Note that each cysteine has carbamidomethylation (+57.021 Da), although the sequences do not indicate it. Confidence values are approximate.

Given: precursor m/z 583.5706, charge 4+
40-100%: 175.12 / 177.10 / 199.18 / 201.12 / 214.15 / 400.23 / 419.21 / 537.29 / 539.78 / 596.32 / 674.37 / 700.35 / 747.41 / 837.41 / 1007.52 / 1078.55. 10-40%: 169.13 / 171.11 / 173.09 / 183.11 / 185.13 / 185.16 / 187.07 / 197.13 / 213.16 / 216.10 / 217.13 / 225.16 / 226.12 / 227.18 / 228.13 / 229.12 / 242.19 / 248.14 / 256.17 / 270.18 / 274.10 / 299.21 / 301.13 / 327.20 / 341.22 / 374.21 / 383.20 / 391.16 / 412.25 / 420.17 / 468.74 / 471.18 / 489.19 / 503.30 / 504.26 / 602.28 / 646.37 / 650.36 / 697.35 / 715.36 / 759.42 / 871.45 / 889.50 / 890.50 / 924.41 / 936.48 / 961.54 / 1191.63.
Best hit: IISGESGAVGLGVLAAVHYHPQR [confident, 99%]
Modifications: none | Elemental formula: C104H167N31O30 | Theoretical neutral mass: 2330.2495 Da | Share of listed intensity explained: 68% | Cleavages seen: 14 of 22 | Source protein: Diaminopropionate ammonia-lyase (ygeX, P66901) | Position in protein: 334-356 | Protein's organism: Escherichia coli | Measured neutral mass: 2330.253 Da | Order not fixed by the main ion series: S3-A8, G12-V13, P21-Q22
Ion assignments:
* 171.11 = int AV
* 175.12 = y1
* 183.11 = int IS-H2O
* 185.13 = int LA
* 185.16 = int VL-CO
* 187.07 = int GE
* 199.18 = a2
* 201.12 = int IS
* 213.16 = int VL
* 216.10 = int SGA
* 226.12 = int PQ
* 227.18 = b2
* 228.13 = int GAV
* 256.17 = int LAA
* 270.18 = int VGL
* 274.10 = int SGE
* 301.13 = int HY
* 327.20 = int VGLG
* 341.22 = int AVGL
* 383.20 = y3-NH3
* 400.23 = y3
* 419.21 = y6^2
* 468.74 = y7^2
* 504.26 = y8^2
* 537.29 = y4
* 539.78 = y9^2
* 596.32 = y10^2
* 674.37 = y12^2
* 697.35 = b8-H2O
* 700.35 = y5
* 715.36 = b8
* 759.42 = y14^2
* 837.41 = y6
* 871.45 = b10
* 936.48 = y7
* 1007.52 = y8
* 1078.55 = y9
* 1191.63 = y10

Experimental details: Taxonomy: Escherichia coli. The enzyme used for digestion was trypsin. Instrument and fragmentation method: Q Exactive, HCD.